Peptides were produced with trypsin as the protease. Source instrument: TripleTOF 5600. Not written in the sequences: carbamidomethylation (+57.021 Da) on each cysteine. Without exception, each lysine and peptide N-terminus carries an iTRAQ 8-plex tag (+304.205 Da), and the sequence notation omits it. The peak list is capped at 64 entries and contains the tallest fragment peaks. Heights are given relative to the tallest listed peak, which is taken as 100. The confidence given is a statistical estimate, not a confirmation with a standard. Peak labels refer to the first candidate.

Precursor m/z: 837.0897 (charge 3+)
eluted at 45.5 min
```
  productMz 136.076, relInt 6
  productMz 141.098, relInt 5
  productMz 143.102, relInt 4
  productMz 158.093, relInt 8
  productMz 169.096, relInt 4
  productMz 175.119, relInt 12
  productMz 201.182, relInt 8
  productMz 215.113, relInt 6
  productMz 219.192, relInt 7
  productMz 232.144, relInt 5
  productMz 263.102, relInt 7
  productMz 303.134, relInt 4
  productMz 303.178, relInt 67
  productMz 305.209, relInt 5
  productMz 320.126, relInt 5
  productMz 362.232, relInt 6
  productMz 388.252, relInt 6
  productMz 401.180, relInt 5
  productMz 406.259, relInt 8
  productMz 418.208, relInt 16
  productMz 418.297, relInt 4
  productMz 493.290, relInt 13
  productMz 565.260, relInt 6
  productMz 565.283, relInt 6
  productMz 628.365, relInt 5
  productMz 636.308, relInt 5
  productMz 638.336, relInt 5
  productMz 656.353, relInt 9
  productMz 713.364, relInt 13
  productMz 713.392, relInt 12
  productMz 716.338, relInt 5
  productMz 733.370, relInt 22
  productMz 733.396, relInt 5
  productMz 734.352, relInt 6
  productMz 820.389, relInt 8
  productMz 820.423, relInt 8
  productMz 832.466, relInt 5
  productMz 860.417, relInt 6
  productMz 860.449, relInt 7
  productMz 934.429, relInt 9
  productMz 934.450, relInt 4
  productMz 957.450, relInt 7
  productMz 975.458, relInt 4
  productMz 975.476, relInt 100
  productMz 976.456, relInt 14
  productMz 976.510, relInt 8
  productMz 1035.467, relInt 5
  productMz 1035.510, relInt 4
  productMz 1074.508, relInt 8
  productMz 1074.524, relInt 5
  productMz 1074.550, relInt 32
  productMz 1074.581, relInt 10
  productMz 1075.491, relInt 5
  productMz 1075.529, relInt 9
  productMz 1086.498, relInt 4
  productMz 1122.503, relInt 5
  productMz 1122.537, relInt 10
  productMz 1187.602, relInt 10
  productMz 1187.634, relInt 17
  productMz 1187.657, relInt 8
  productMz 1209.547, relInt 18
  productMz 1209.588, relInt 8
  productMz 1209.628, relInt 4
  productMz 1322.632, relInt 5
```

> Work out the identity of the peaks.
{"y1+": 175.119, "y2+": 232.144, "y3+": 303.178, "y4+": 418.208, "y5+": 565.283, "y6+": 636.308, "y7+": 733.370, "y8+": 820.389, "y9+": 934.429, "y10+": 1035.467, "y11+": 1122.503, "y12+": 1209.547, "y13+": 1322.632, "b1+": 406.259, "b2+": 493.290, "b3+": 656.353, "b4+": 713.364, "b5+": 860.449, "b6+": 975.476, "b7+": 1074.550, "b8+": 1187.634, "y1-NH3+": 158.093, "y2-NH3+": 215.113, "y4-NH3+": 401.180, "y7-NH3+": 716.338, "b3-H2O+": 638.336, "b6-H2O+": 957.450, "a3+": 628.365, "int PA": 169.096, "int FD": 263.102, "int GFD": 320.126, "Y immonium": 136.076}

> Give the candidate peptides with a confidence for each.
TSYGFDVLLSSTNSPAFN(deam)AGR
Est. probability: 99%

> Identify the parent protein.
Photosystem I P700 chlorophyll a apoprotein A1 (Ahy_A01g004097, A0A445EUW8), residues 1079 to 1099; the same sequence is also encoded elsewhere (other genes: 3).

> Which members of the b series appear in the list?
b1, b2, b3, b4, b5, b6, b7 and b8.